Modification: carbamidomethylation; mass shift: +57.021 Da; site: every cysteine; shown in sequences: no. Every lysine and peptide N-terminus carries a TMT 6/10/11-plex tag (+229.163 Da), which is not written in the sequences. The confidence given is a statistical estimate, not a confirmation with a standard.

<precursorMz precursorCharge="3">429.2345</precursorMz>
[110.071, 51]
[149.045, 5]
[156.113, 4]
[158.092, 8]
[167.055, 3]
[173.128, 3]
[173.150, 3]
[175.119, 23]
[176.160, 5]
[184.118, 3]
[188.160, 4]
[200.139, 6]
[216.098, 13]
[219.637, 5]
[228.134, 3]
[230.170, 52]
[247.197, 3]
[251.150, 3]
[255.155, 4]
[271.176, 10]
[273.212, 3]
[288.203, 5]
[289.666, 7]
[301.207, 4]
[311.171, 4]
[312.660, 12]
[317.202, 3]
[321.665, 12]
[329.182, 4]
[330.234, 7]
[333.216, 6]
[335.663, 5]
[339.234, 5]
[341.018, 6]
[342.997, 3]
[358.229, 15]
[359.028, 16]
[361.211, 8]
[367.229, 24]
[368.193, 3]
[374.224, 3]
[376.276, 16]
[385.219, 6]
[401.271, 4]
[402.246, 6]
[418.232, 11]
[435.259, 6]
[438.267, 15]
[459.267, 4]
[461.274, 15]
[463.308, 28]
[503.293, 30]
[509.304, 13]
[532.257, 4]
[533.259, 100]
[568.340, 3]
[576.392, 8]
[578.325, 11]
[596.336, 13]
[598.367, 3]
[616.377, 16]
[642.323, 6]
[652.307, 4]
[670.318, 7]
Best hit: MGDHLTNLR, 0.99
Mods: only the fixed ones; Formula: C51[13C]4H93N16[15N]O16S; Calculated mass: 1284.6811 Da; Share of listed intensity explained: 56%; Bond coverage: 8 of 8; Observed mass: 1284.682 Da; Order not fixed by the main ion series: none
Ions assigned:
ion	m/z
b3	533.259
intact tag	230.170
immonium H	110.071
y4	503.293
y1	175.119
y5	616.377
internal TN	216.098
b2	418.232
y2-NH3	271.176
b1	361.211
y1-NH3	158.092
b4	670.318
a4	642.323
a1	333.216
y3	402.246
y3-NH3	385.219
internal NL-CO	200.139
b4^2+	335.663
y2	288.203
b4-H2O	652.307
internal LTN	329.182
internal LTN-H2O	311.171
y5-H2O	598.367
internal HL	251.150
internal NL	228.134

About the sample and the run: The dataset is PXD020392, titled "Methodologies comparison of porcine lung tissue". This sample is of Sus scrofa domesticus origin. Protein digestion was performed with trypsin. Which instrument and fragmentation? Orbitrap Fusion Lumos and HCD.